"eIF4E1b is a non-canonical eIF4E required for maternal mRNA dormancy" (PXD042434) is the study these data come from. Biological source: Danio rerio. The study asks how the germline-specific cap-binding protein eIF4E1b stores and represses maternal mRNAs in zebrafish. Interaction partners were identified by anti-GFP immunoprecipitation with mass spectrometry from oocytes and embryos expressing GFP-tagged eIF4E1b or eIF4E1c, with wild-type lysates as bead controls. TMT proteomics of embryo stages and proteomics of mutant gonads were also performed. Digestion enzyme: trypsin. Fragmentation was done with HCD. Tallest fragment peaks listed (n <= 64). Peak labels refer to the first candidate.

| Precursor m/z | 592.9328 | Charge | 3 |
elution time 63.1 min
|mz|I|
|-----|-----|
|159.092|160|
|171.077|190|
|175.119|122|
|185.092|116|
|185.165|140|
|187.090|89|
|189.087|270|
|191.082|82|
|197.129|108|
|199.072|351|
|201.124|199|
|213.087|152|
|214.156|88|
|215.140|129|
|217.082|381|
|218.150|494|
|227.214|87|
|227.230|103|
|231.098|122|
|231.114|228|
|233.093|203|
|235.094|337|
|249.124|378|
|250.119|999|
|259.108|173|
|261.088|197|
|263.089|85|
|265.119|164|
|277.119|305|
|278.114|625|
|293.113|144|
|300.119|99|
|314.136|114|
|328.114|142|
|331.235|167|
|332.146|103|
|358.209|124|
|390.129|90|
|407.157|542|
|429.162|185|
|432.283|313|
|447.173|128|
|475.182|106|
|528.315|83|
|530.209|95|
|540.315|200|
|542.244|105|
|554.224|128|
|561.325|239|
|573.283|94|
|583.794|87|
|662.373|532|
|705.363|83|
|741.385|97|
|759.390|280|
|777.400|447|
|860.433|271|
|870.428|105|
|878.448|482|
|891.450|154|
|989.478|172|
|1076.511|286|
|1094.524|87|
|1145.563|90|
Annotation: a2 = 250.119, b2 = 278.114, b3 = 407.157, y6 = 662.373, y2 = 218.150, y8 = 878.448, y7 = 777.400, int ES = 217.082, int EF-CO = 249.124, int ES-H2O = 199.072, y4 = 432.283, int EF = 277.119, y10-H2O = 1076.511, y7-H2O = 759.390, y8-H2O = 860.433, int ES-CO = 189.087, y5 = 561.325, y2-NH3 = 201.124, b2-NH3 = 261.088, int EF-H2O = 259.108, y9-H2O = 989.478, y3 = 331.235, int YE-CO = 265.119, int ET-H2O = 213.087, int YE = 293.113, int TI = 215.140, b4 = 554.224, int ESET = 447.173, int ET = 231.098, int TET-H2O = 314.136, int TI-H2O = 197.129, int TET = 332.146, b3-NH3 = 390.129, y10 = 1094.524
Top candidate: NYEFESETDTETIAK (prob. 99%)
Modifications: none
Chemical formula: C76H113N17O32
Error: +1.6 ppm
Share of listed intensity explained: 71%
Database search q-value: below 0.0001
Protein: Glutamine--fructose-6-phosphate aminotransferase [isomerizing] 1 isoform X1 (gfpt1, A0AC58G7W6)
Measured neutral mass: 1775.777 Da
Stretches of unproven order: N1-Y2, S6-E7, A14-K15